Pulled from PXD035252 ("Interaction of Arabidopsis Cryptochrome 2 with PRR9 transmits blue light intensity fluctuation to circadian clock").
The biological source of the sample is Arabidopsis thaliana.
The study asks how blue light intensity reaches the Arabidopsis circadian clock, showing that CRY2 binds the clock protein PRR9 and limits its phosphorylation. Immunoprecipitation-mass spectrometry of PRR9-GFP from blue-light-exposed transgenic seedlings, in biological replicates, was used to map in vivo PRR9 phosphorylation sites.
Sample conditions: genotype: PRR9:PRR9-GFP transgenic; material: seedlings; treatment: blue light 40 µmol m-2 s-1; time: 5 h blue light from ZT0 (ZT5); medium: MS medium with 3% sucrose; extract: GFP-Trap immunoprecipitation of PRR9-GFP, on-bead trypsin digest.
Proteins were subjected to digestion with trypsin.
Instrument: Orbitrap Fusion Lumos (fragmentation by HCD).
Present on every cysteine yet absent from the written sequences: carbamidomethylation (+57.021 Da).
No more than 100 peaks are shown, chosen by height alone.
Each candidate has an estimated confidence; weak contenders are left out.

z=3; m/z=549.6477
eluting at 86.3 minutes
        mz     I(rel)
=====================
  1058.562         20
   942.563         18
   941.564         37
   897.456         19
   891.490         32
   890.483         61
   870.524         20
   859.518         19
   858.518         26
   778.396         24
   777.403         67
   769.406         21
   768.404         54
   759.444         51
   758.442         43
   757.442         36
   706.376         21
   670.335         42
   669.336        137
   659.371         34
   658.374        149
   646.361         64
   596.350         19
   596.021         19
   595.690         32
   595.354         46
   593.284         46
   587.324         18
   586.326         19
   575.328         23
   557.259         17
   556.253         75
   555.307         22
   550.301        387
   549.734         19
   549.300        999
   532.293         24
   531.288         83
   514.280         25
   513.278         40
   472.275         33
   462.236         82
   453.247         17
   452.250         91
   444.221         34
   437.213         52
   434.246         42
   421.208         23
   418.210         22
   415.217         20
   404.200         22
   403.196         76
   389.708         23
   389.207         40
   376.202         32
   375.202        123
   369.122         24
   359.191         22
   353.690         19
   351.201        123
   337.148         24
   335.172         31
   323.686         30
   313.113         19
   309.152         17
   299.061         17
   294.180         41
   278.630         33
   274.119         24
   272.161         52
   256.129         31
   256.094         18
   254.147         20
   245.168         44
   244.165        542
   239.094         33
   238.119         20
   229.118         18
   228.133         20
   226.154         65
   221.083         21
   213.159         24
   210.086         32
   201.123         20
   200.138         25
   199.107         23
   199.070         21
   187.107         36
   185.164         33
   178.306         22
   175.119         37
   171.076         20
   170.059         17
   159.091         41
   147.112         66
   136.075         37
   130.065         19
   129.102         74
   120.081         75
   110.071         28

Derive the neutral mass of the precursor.
The value is 1645.921 Da, the product of (m/z − 1.00728) and 3.

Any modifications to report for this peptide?
No modification to report.

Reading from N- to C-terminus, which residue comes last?
K, that is, lysine.

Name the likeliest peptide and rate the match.
MPLNHLALVSVLDPK [confident]

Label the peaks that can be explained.
110.071	imm. H
129.102	y1-H2O
147.112	y1
226.154	y2-H2O
244.165	y2
245.168	y2 isotope
353.690	b6²⁺
359.191	y3
389.207	b7²⁺
389.708	b7²⁺ isotope
415.217	SVLD internal
472.275	y4
575.328	PLNHL internal
593.284	b5
646.361	PLNHLA internal
658.374	y6
659.371	y6 isotope
706.376	b6
757.442	y7
758.442	y14²⁺
777.403	b7
870.524	y8
890.483	b8
891.490	b8 isotope
941.564	y9
942.563	y9 isotope

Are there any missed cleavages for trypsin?
No missed sites.

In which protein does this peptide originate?
Ribosome-recycling factor, chloroplastic (F28J7.13, Q9SGJ1), residues 132 to 146; number of other genes with the same peptide: 3.

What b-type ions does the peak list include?
b5, b6, b7 and b8.

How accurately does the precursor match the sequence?
The m/z calculates to 549.6481, so the error is -0.8 ppm.